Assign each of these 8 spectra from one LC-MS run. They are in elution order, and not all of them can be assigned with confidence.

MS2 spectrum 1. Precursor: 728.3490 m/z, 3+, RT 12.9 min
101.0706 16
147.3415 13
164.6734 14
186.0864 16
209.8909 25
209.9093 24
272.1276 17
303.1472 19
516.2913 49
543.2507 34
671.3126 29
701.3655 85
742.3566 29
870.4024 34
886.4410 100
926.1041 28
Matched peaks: y6 = 516.2913 | y8 +GQ = 701.3655 | y10 +GQ = 886.4410 | b5 = 543.2507 | b5^2+ = 272.1276 | b6 +Q = 671.3126 | b7 +A = 742.3566 | b8 +Q = 870.4024 | GQ internal = 186.0864 | imm(Q) = 101.0706
What it could be:
  RPSSDQAQAGGGGQGQGQGGGAVR: 0.90
Elemental formula: C84H139N35O34
Precursor mass error: +1.3 ppm
Backbone bonds with an ion: 7 of 23
Precursor neutral mass: 2182.025 Da

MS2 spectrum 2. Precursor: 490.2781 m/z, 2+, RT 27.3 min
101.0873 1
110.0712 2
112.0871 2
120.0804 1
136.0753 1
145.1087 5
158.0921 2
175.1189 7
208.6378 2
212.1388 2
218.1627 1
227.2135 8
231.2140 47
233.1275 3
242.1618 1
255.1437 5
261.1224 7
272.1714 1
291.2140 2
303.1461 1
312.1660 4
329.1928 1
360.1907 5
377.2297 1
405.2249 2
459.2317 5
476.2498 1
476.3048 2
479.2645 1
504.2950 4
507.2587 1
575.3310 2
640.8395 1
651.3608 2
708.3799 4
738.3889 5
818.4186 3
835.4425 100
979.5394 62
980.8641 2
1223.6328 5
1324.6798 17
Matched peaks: y1 +R = 175.1189 | y2 +P = 272.1714 | y3 +G = 329.1928 | y5 +VF = 575.3310 | y6 +Y = 738.3889 | b1 +[+144.1021]-P = 242.1618 | b2 +Y = 405.2249 | b3 +V = 504.2950 | b4 +F = 651.3608 | b5 +G = 708.3799 | y1-NH3 = 158.0921 | y2-NH3 = 255.1437 | y3-NH3 = 312.1660 | y4-NH3 = 459.2317 | a2 = 377.2297 | imm(R-NH3) = 112.0871 | imm(F) = 120.0804 | imm(Y) = 136.0753 | tag ion = 145.1087
What it could be:
  [+144.1021]-PYVFGPR: 0.99
Elemental formula: C45[13C]3H70N11[15N]O10
Precursor mass error: +0.8 ppm
Backbone bonds with an ion: 6 of 6
Precursor neutral mass: 978.542 Da

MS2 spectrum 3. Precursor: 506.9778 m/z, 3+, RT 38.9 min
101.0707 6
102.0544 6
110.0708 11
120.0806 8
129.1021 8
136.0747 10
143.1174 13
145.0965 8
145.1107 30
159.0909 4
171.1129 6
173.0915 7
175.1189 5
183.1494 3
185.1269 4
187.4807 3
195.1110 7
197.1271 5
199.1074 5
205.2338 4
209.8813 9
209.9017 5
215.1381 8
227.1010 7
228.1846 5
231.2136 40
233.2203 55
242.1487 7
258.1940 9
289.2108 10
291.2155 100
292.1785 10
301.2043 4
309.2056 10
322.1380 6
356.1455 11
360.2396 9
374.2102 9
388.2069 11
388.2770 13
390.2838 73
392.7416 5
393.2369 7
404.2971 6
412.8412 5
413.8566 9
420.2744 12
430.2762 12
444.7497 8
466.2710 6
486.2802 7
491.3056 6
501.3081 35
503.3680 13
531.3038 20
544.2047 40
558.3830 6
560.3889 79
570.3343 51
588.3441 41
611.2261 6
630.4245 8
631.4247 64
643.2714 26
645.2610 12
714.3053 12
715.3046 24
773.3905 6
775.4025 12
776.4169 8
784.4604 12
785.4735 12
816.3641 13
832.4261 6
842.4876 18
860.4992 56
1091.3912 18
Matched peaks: y1 +K[+144.1021] = 291.2155 | y2 +V = 390.2838 | y3 +I = 503.3680 | y4 +G = 560.3889 | y5 +A = 631.4247 | b2 +FK[+144.1021] = 420.2744 | b5 +PEE = 775.4025 | b5^2+ = 388.2069 | b6^2+ +I = 444.7497 | parent-NH3^3+ = 501.3081 | IAG internal = 242.1487 | PEE internal = 356.1455 | imm(E) = 102.0544 | imm(F) = 120.0806 | tag ion = 145.1107
What it could be:
  FK[+144.1021]PEEIAGIVK[+144.1021]: 0.99
Elemental formula: C66[13C]6H119N15[15N]2O18
Precursor mass error: +3.6 ppm
Backbone bonds with an ion: 7 of 10
Precursor neutral mass: 1517.912 Da

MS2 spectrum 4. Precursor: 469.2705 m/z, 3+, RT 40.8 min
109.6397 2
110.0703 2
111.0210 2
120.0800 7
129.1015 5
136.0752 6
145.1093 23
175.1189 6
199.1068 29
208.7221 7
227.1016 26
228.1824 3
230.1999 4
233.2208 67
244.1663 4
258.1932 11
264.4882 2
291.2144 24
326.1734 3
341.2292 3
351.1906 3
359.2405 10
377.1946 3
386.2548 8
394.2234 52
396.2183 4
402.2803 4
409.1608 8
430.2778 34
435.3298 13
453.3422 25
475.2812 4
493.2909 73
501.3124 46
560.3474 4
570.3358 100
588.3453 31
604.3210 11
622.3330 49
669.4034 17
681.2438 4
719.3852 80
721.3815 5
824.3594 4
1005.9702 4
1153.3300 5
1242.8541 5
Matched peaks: y1 +K[+144.1021] = 291.2144 | y2 +C = 394.2234 | y3 +V = 493.2909 | y4 +E = 622.3330 | y5 +P = 719.3852 | b1 +[+144.1021]-L = 258.1932 | b2 +T = 359.2405 | b3 +A = 430.2778 | b4 +A = 501.3124 | b5 +S = 588.3453 | y2-NH3 = 377.1946 | y3-H2O = 475.2812 | y4-H2O = 604.3210 | y5-H2O^2+ = 351.1906 | b2-H2O = 341.2292 | b5-H2O = 570.3358 | b6-H2O = 669.4034 | a1 = 230.1999 | a3 = 402.2803 | a5 = 560.3474 | PE-CO internal = 199.1068 | PE internal = 227.1016 | tag ion = 145.1093
What it could be:
  [+144.1021]-LTAASVPEVCK[+144.1021]: 0.99
Elemental formula: C56[13C]6H108N14[15N]2O18S
Precursor mass error: +0.5 ppm
Backbone bonds with an ion: 10 of 10
Precursor neutral mass: 1404.790 Da

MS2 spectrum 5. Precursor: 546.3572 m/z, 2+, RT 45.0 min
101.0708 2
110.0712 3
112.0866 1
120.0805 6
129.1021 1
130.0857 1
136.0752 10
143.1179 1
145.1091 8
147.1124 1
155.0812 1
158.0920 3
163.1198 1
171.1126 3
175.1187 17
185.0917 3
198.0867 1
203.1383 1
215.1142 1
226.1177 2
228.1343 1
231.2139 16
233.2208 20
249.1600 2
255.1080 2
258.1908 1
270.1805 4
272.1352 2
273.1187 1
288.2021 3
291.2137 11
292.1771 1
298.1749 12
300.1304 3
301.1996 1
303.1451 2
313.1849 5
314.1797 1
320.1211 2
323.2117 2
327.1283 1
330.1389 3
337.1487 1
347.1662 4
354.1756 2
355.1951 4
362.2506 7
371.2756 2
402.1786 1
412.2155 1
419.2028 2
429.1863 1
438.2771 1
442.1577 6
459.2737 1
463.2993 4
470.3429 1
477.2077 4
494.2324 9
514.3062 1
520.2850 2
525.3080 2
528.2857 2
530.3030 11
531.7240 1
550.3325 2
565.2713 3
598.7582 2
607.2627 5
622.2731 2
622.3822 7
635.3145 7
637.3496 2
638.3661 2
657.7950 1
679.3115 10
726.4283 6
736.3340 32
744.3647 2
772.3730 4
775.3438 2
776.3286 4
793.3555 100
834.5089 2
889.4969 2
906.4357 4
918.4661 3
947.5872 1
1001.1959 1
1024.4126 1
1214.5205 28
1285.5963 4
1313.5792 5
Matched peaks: y1 +K[+144.1021] = 291.2137 | y2 +F = 438.2771 | y3 +S = 525.3080 | y6 +LVP = 834.5089 | b1 +[+144.1021]-I = 258.1908 | b2 +L = 371.2756 | b3 +V = 470.3429 | imm(F) = 120.0805 | tag ion = 145.1091
What it could be:
  [+144.1021]-ILVPSFK[+144.1021]: 0.55
Precursor neutral mass: 1090.700 Da

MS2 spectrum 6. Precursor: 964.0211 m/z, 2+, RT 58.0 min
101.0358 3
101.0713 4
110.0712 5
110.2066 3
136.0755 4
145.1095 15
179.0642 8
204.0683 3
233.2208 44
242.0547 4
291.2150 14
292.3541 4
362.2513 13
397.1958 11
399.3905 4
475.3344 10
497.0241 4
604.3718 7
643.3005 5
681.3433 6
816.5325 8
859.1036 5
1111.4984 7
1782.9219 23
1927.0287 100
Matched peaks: y1 +K[+144.1021] = 291.2150 | y2 +A = 362.2513 | y3 +I = 475.3344 | y4 +E = 604.3718 | y6 +VI = 816.5325 | b2 +[+144.1021]-HN[+0.9840] = 397.1958 | b5 +GNI = 681.3433 | b9 = 1111.4984 | parent = 1927.0287 | imm(H) = 110.0712 | tag ion = 145.1095
What it could be:
  [+144.1021]-HN[+0.9840]GNISLDDVIEIAK[+144.1021]: 0.95
Elemental formula: C78[13C]6H139N21[15N]2O28
Precursor mass error: -1.3 ppm
Backbone bonds with an ion: 7 of 14
Precursor neutral mass: 1926.028 Da

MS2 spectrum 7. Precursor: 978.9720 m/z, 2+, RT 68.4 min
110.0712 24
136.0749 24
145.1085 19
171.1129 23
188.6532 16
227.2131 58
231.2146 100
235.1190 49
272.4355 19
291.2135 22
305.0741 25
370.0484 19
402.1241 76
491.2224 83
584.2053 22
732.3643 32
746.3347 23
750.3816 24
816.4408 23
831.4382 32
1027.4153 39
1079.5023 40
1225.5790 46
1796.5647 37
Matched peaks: y8 = 1027.4153 | y10 +VV = 1225.5790 | b4 = 491.2224 | b6 +LQ = 732.3643 | b7 +V = 831.4382 | b9 +VC[+45.9877] = 1079.5023 | tag ion = 145.1085
What it could be:
  [+144.1021]-GSSN[+0.9840]LQVVC[+45.9877]FEINAER: 0.50
Precursor neutral mass: 1955.929 Da

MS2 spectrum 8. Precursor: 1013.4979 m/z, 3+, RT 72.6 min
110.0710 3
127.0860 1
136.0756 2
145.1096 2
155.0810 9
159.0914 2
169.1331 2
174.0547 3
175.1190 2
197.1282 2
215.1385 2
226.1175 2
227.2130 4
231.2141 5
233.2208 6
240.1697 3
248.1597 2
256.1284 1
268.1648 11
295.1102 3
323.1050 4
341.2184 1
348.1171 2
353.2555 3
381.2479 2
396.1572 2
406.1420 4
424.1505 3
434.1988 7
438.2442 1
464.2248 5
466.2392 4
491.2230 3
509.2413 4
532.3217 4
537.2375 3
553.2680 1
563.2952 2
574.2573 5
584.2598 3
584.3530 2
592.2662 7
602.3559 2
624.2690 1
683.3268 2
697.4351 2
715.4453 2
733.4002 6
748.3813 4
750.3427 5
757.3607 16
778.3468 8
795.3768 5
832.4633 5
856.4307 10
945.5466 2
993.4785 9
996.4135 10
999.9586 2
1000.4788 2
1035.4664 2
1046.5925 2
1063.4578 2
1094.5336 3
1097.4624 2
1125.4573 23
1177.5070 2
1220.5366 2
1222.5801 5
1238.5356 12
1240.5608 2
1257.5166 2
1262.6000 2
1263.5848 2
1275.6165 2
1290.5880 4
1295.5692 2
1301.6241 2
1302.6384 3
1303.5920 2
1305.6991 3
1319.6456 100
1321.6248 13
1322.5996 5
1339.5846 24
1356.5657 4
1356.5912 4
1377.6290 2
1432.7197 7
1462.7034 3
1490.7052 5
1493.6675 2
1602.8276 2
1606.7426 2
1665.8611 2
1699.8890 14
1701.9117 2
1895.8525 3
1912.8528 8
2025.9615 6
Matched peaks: y1 +R = 175.1190 | y5 = 553.2680 | y7 +GF = 757.3607 | y8 +V = 856.4307 | y9 +H = 993.4785 | y10 +T = 1094.5336 | y12 +GA = 1222.5801 | y13 +P = 1319.6456 | y14 +I = 1432.7197 | y16 +GL = 1602.8276 | y17 +P = 1699.8890 | b3 +[+144.1021]-SSD = 434.1988 | b4 +G = 491.2230 | b5 +T = 592.2662 | b6 +W = 778.3468 | b7 +W[+31.9898] = 996.4135 | b8 +E = 1125.4573 | b9 +L = 1238.5356 | b10 +T = 1339.5846 | b12 +PG = 1493.6675 | b13 +L = 1606.7426 | y13-H2O = 1301.6241 | b5-H2O = 574.2573 | b9-H2O = 1220.5366 | a8 = 1097.4624 | PG-CO internal = 127.0860 | PG internal = 155.0810 | LT-H2O internal = 197.1282 | LT internal = 215.1385 | PGA internal = 226.1175 | TPG internal = 256.1284 | PGL internal = 268.1648 | W[+31.9898]E internal = 348.1171 | PGLI internal = 381.2479 | PGATH internal = 464.2248 | PGATHV internal = 563.2952 | imm(H) = 110.0710 | imm(Y) = 136.0756 | imm(W) = 159.0914 | tag ion = 145.1096 | y13-H2O isotope = 1302.6384
What it could be:
  [+144.1021]-SSDGTWW[+31.9898]ELTPGLIPGATHVGFGGTYR: 0.90
Elemental formula: C135[13C]3H200N35[15N]O42
Precursor mass error: +0.9 ppm
Backbone bonds with an ion: 19 of 26
Precursor neutral mass: 3037.472 Da

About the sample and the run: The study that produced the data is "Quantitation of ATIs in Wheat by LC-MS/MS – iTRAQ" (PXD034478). Species listed for the study: Triticum aestivum and Triticum turgidum subsp. durum. Flour extracted with 50% 1-propanol/Tris/DTT (total extractable protein), acetone precipitation, trypsin digestion, iTRAQ 4-plex labelling, high-pH RP fractionation into 12 fractions, nanoLC on PepMap C18 with Q Exactive HF DDA. Sample details: material: wholemeal flour (grain); extract: total extractable protein (50% 1-propanol, Tris-HCl, DTT), tryptic peptides; itraq mix: control cultivar (114, 116) and ATI-silenced line (115, 117). Digestion of the proteins employed trypsin. Run on Q Exactive HF.